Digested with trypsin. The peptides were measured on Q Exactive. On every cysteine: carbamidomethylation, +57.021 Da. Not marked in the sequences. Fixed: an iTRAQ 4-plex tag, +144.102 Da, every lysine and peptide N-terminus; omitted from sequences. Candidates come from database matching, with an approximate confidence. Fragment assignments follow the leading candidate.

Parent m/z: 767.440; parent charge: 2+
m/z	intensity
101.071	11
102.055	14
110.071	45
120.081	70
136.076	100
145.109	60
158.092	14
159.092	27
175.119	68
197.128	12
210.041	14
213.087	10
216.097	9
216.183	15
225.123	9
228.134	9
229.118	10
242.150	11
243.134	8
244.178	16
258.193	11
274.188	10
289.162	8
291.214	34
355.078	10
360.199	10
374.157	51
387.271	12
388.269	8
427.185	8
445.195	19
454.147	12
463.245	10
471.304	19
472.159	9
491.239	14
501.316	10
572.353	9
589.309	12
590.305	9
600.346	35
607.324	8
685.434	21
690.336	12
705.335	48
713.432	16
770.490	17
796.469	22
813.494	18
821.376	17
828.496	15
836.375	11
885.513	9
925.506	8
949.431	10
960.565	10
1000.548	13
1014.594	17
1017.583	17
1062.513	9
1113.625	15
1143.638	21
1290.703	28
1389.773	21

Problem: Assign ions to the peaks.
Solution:
102.06 → immonium E
120.08 → immonium F
145.11 → tag ion
158.09 → y1-NH3
175.12 → y1
216.18 → a1
244.18 → b1
289.16 → y2
501.32 → y4
589.31 → b4-H2O
607.32 → b4
828.50 → y7
1014.59 → y9
1143.64 → y10
1290.70 → y11

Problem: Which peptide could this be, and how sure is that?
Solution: VFESVVVEVLNR - 99%

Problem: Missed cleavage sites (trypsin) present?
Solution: It has none.

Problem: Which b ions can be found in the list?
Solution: b1 and b4.